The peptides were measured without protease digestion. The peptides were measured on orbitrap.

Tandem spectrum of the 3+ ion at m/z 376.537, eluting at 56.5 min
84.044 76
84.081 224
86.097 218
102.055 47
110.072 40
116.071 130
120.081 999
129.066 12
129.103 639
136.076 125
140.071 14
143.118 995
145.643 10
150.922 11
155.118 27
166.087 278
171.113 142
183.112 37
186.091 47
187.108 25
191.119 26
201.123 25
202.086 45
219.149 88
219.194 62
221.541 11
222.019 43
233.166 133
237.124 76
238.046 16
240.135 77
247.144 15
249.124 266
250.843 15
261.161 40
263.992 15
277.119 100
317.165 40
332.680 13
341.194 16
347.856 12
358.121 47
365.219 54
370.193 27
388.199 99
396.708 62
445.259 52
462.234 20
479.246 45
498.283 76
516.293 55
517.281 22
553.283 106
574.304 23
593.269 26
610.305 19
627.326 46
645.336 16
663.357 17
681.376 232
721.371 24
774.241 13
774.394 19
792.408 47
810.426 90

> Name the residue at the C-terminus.
Phenylalanine, symbol F.

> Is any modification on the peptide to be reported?
Modifications to report: none.

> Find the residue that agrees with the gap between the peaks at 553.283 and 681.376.
The residue matching the gap of 128.093 is lysine (K), residue mass 128.095.

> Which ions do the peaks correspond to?
y(1) +F (166.09) | y(2) +A (237.12) | y(3) +K (365.22) | y(3)^2+ (183.11) | y(5) +GM (553.28) | y(6) +K (681.38) | y(6)^2+ (341.19) | y(7) +E (810.43) | y(8)^2+ +F (479.25) | b(2) +AV (171.11) | y(6)-NH3^2+ (332.68) | y(7)-H2O (792.41) | y(7)-H2O^2+ (396.71) | a(2) (143.12) | int(VF-CO) (219.15) | int(VF) (247.14) | int(FE-CO) (249.12) | int(FE) (277.12) | int(KGM) (317.17) | int(GMKA) (388.20) | int(KGMK) (445.26) | int(FEKG) (462.23) | Imm-E-H2O (84.04) | Imm-K-NH3 (84.08) | Imm-E (102.06) | Imm-F (120.08)

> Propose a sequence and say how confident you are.
- AVFEKGMKAF (prob. 0.99)

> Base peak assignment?
m/z 120.081: Imm-F, the immonium ion of phenylalanine.

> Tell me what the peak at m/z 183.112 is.
The signal at m/z 183.112 is annotated y(3)^2+: the last 3 residues (KAF), charge 2+.

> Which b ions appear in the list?
b2.

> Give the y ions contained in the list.
y1, y2, y3, y5, y6, y7 and y8.